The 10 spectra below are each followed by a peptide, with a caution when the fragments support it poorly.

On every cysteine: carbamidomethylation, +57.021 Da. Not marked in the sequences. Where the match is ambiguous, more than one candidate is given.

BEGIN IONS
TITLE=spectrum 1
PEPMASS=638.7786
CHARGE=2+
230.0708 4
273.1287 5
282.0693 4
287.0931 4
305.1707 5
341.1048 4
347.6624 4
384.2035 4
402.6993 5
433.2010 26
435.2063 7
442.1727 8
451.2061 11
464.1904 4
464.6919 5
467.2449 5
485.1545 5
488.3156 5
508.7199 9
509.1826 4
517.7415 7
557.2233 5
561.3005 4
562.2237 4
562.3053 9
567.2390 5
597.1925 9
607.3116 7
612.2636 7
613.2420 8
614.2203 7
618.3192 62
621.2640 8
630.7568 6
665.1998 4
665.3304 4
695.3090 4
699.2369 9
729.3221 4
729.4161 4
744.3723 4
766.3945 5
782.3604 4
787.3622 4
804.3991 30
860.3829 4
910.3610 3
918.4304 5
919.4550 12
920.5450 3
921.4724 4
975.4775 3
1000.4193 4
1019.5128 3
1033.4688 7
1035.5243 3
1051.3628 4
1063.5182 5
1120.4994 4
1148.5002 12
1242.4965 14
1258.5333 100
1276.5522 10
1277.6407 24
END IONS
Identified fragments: y3 at 433.2010, y4 at 561.3005, y5 at 618.3192, y6 at 804.3991, y6^2+ at 402.6993, y7 at 918.4304, y8 at 1033.4688, y9 at 1148.5002, y6-17 at 787.3622, y7-17^2+ at 451.2061, y8-17^2+ at 508.7199, b3-18 at 341.1048, b6-17 at 699.2369, precursor at 1276.5522
Sequence: QDN[+0.9840]NWGKEER (prob. 85%) / QDNN[+0.9840]WGKEER (prob. 15%)
The fragments leave the site open.
Mods: deamidation on N3 | Theoretical neutral mass: 1275.5480 Da | Matched intensity: 34% | Taxon: Mus musculus

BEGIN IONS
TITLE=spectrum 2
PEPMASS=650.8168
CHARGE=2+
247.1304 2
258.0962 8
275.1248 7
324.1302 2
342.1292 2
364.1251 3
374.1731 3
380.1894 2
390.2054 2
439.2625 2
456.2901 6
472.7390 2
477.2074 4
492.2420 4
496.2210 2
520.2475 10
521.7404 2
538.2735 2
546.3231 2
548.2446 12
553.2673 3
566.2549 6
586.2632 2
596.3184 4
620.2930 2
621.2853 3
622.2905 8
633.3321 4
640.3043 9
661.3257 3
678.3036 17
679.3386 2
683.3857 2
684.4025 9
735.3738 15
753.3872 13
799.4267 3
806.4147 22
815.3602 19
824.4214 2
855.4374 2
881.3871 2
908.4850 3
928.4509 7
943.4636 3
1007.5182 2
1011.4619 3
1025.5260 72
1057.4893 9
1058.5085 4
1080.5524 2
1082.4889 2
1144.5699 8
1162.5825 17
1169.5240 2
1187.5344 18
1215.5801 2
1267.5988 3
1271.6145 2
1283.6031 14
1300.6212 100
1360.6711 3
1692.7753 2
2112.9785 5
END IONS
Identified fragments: y3 at 390.2054, y4 at 553.2673, y5 at 622.2905, y6 at 735.3738, y7 at 806.4147, y8 at 943.4636, y9 at 1058.5085, y10 at 1187.5344, b5 at 566.2549, b6 at 679.3386, y10-18 at 1169.5240, b4-18 at 477.2074, b5-18 at 548.2446, b6-18 at 661.3257, precursor at 1300.6212, internal DHA at 324.1302
Sequence: IEDHAIS[-18.0106]YTNR (prob. 85%)
Mods: dehydration on S7 | Theoretical neutral mass: 1299.6208 Da | Matched intensity: 40% | Taxon: Mus musculus

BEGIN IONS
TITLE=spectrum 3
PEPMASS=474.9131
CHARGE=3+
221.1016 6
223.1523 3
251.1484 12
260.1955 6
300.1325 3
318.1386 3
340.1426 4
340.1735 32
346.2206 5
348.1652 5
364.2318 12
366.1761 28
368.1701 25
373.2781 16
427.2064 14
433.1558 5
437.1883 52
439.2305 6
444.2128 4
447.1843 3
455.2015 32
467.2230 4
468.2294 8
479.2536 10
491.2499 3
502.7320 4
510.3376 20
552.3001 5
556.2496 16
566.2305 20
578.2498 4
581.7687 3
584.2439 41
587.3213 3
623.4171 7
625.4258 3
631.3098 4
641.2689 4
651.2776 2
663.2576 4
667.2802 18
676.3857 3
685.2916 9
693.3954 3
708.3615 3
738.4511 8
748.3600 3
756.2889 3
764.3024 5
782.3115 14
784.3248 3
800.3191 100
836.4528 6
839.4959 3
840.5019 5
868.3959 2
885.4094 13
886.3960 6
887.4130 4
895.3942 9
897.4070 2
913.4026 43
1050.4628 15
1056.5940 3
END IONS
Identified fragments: y2 at 260.1955, y3 at 373.2781, y4 at 510.3376, y5 at 623.4171, y6 at 738.4511, y7 at 839.4959, b2 at 221.1016, b3 at 368.1701, b4 at 455.2015, b5 at 584.2439, b6 at 685.2916, b7 at 800.3191, b8 at 913.4026, b9 at 1050.4628, b4-18 at 437.1883, b5-18 at 566.2305, b6-18 at 667.2802, b7-18 at 782.3115, b8-18 at 895.3942, a3 at 340.1735, a4 at 427.2064, a5 at 556.2496, a8 at 885.4094, internal IH-28 at 223.1523, internal IH at 251.1484, internal IHI at 364.2318, internal DIH at 366.1761, internal SETD at 433.1558, internal TDIH at 467.2230
Sequence: [+26.0157]-HGFSETDIHILK (prob. 90%)
Mods: an acetaldehyde adduct on the N-terminus | Theoretical neutral mass: 1421.7303 Da | Matched intensity: 81% | Taxon: Mus musculus

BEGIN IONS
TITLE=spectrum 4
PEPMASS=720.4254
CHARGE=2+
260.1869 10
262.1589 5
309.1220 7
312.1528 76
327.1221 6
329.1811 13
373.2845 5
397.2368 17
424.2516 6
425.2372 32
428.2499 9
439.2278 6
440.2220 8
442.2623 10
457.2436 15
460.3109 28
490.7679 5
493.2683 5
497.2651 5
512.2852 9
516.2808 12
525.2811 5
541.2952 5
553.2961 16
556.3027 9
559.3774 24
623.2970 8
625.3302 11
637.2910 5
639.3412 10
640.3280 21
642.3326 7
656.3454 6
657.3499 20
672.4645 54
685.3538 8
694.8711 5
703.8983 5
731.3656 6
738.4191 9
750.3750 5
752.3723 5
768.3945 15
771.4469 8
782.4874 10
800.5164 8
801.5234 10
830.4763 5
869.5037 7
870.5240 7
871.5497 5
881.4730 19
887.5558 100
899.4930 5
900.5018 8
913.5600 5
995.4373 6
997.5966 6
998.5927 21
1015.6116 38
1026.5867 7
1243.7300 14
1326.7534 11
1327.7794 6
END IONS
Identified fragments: y3 at 373.2845, y4 at 460.3109, y5 at 559.3774, y6 at 672.4645, y7 at 800.5164, y8 at 887.5558, y9 at 1015.6116, y11 at 1243.7300, b3 at 312.1528, b4 at 425.2372, b5 at 553.2961, b6 at 640.3280, b7 at 768.3945, b8 at 881.4730, y8-17 at 870.5240, y9-18 at 997.5966, y9-17 at 998.5927, b6-17 at 623.2970, b7-18 at 750.3750, internal LQS at 329.1811, internal SQIV at 428.2499
Sequence: [+26.0157]-IGDLQSQIVSLLK (prob. 90%)
Mods: an acetaldehyde adduct on the N-terminus | Theoretical neutral mass: 1438.8395 Da | Matched intensity: 61% | Taxon: Mus musculus

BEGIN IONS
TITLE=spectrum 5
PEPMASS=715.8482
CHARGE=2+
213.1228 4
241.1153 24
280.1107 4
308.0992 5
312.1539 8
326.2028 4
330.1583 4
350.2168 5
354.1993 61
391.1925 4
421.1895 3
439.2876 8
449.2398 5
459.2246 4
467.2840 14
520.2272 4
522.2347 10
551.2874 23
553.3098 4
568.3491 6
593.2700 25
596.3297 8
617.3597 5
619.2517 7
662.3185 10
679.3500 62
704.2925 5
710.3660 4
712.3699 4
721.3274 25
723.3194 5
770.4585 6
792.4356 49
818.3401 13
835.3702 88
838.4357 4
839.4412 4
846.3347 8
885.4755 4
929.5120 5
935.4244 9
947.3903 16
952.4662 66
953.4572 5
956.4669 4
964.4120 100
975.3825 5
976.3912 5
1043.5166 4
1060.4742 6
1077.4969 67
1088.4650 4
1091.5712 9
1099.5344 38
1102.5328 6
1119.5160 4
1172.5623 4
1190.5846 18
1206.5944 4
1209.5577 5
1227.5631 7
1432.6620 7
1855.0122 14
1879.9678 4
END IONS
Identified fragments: y3 at 391.1925, y4 at 522.2347, y5 at 593.2700, y6 at 721.3274, y7 at 835.3702, y8 at 964.4120, y9 at 1077.4969, y10 at 1190.5846, b2 at 241.1153, b3 at 354.1993, b4 at 467.2840, b5 at 596.3297, b6 at 710.3660, b7 at 838.4357, y6-17 at 704.2925, y7-17 at 818.3401, y8-17 at 947.3903, y9-17 at 1060.4742, y10-18 at 1172.5623, a2 at 213.1228, a3 at 326.2028, a4 at 439.2876
Sequence: [+26.0157]-VDILENQAMDTR (prob. 85%)
Mods: an acetaldehyde adduct on the N-terminus | Theoretical neutral mass: 1429.6871 Da | Matched intensity: 54% | Taxon: Mus musculus

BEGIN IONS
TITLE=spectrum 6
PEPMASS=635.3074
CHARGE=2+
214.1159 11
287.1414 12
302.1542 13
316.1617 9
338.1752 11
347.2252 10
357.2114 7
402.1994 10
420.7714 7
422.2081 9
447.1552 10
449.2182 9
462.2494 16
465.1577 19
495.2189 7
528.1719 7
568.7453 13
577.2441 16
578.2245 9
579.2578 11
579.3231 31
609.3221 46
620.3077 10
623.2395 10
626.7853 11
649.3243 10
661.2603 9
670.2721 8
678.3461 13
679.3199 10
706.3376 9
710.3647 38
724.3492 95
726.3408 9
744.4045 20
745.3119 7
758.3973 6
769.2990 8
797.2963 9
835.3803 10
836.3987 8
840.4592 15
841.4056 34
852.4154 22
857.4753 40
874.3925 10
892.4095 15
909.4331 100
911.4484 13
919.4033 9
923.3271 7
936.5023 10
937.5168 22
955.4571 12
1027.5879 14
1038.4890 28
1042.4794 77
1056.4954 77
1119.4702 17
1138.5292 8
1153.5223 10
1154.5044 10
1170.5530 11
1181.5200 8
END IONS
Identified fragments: y3 at 347.2252, y4 at 462.2494, y5 at 609.3221, y6 at 724.3492, y7 at 852.4154, y8 at 909.4331, y9 at 1056.4954, y10 at 1170.5530, b2 at 214.1159, y6-18 at 706.3376, y7-17 at 835.3803, y8-17 at 892.4095, y9-18 at 1038.4890, y10-17 at 1153.5223, precursor-17^2+ at 626.7853, internal N[+0.9840]FDS at 465.1577
Sequence: VNFGQN[+0.9840]FDSLK (prob. 99%)
Mods: deamidation on N6 | Theoretical neutral mass: 1268.6037 Da | Matched intensity: 42% | Taxon: Mus musculus

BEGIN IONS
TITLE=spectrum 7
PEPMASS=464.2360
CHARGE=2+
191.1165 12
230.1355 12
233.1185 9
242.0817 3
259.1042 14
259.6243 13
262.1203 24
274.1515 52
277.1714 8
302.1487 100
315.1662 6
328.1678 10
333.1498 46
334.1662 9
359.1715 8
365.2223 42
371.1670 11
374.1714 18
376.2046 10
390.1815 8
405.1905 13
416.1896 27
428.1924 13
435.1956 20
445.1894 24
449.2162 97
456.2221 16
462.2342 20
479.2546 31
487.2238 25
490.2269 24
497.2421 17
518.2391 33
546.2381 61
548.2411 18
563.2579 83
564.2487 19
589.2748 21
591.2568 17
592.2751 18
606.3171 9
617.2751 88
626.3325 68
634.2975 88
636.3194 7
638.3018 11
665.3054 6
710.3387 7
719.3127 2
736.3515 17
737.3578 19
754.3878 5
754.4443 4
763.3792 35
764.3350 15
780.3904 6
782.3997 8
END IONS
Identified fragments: y3 at 365.2223, y4 at 479.2546, y5 at 626.3325, y6 at 754.3878, b2 at 302.1487, b3 at 449.2162, b4 at 563.2579, b5 at 634.2975, y4-17 at 462.2342, y6-17 at 737.3578, b4-17 at 546.2381, b5-17 at 617.2751, b6-17 at 764.3350, a2 at 274.1515, internal FN at 262.1203
Sequence: [+26.0157]-FQFNAFK (prob. 90%)
Mods: an acetaldehyde adduct on the N-terminus | Theoretical neutral mass: 926.4650 Da | Matched intensity: 56% | Taxon: Mus musculus

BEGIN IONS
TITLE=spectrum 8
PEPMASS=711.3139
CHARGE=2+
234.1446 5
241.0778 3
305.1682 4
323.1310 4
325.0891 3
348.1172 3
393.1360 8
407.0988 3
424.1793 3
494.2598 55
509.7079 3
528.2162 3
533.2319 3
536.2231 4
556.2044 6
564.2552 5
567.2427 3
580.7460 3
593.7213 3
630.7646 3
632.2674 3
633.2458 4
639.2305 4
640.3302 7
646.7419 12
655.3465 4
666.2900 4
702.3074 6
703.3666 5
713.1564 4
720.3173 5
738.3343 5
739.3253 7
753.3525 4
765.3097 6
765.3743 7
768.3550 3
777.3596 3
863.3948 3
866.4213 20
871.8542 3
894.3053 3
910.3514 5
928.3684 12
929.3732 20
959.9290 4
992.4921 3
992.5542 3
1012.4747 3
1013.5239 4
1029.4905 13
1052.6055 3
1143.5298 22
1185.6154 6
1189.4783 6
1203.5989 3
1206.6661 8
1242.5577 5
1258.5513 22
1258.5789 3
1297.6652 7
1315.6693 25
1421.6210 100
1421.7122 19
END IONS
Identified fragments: y2 at 234.1446, y4 at 494.2598, y6 at 738.3343, y7 at 866.4213, y8 at 1029.4905, y9 at 1143.5298, y10 at 1258.5513, b3 at 393.1360, b4 at 556.2044, b7 at 928.3684, y6-18 at 720.3173, y8-17 at 1012.4747, b5-18 at 666.2900, b7-18 at 910.3514, precursor-18^2+ at 702.3074, precursor at 1421.6210
Sequence: YN[+0.9840]NYKEDPYSK (prob. 98%)
Mods: deamidation on N2 | Theoretical neutral mass: 1420.6147 Da | Matched intensity: 53% | Taxon: Mus musculus

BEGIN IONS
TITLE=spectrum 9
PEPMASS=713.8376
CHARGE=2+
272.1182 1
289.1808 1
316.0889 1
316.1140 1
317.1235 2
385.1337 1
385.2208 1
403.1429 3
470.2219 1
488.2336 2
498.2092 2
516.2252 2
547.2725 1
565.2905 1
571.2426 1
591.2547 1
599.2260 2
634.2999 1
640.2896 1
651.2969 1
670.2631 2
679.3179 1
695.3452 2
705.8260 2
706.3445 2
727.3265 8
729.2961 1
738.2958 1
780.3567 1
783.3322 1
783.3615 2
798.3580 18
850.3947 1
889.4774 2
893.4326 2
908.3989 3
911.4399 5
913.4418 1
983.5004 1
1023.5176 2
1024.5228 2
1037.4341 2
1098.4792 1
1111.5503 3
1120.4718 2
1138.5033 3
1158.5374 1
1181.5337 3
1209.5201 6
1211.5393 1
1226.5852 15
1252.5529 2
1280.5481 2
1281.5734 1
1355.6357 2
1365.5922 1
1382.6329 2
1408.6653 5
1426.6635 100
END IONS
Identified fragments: y7 at 727.3265, y8 at 798.3580, y9 at 911.4399, y10 at 1024.5228, y11 at 1111.5503, y12 at 1226.5852, y13 at 1355.6357, b3 at 316.1140, b4 at 403.1429, b5 at 516.2252, b9 at 908.3989, b10 at 1037.4341, b11 at 1138.5033, b12 at 1209.5201, b13 at 1280.5481, y8-18 at 780.3567, y9-18 at 893.4326, y11-18^2+ at 547.2725, b4-18 at 385.1337, b11-18 at 1120.4718, a5 at 488.2336, precursor at 1426.6635
Sequence: AEDSLLAADETAAK with a sodium ion in place of a proton (+21.982 Da); the site is not settled (prob. 90%)
Taxon: Mus musculus

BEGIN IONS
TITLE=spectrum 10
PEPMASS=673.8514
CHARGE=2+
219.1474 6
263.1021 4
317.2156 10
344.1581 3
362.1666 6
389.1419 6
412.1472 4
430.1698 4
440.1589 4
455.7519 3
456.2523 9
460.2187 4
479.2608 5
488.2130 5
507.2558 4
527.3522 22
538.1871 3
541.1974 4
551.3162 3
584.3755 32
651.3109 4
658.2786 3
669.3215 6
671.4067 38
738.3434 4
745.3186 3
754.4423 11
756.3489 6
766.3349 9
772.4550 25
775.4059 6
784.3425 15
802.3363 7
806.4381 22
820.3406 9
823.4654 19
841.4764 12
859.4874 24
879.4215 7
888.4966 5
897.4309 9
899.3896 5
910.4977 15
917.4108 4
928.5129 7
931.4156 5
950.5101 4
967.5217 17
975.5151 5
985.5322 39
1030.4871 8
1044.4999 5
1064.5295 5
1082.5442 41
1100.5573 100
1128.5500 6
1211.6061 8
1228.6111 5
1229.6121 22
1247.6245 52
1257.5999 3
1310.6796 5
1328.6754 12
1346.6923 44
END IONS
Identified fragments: y3 at 317.2156, y5 at 527.3522, y6 at 584.3755, y7 at 671.4067, y8 at 772.4550, y9 at 859.4874, y10 at 928.5129, y11 at 985.5322, y12 at 1100.5573, y13 at 1247.6245, b3 at 362.1666, b5 at 488.2130, b9 at 820.3406, b10 at 917.4108, b11 at 1030.4871, y8-18 at 754.4423, y9-18 at 841.4764, y10-18 at 910.4977, y10-18^2+ at 455.7519, y10-17^2+ at 456.2523, y11-18 at 967.5217, y12-18 at 1082.5442, y13-18 at 1229.6121, b3-18 at 344.1581, b7-18 at 658.2786, b8-18 at 745.3186, b9-18 at 802.3363, b10-18 at 899.3896, a2 at 219.1474, a5 at 460.2187, precursor at 1346.6923, internal FD at 263.1021, internal FDGS[-18.0106] at 389.1419
Sequence: VFDGS[-18.0106]STSGPLLGK (prob. 75%) / VFDGSS[-18.0106]TSGPLLGK (prob. 15%)
The fragments leave the site open.
Taxon: Mus musculus

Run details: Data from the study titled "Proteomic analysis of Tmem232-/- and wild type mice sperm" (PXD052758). The sample was taken from Mus musculus. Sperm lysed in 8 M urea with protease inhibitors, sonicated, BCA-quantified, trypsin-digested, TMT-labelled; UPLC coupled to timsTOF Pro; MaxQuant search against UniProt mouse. The protease used was trypsin. The measurements were made on timsTOF Pro. The software merged each recognised isotope cluster into one peak at charge 1.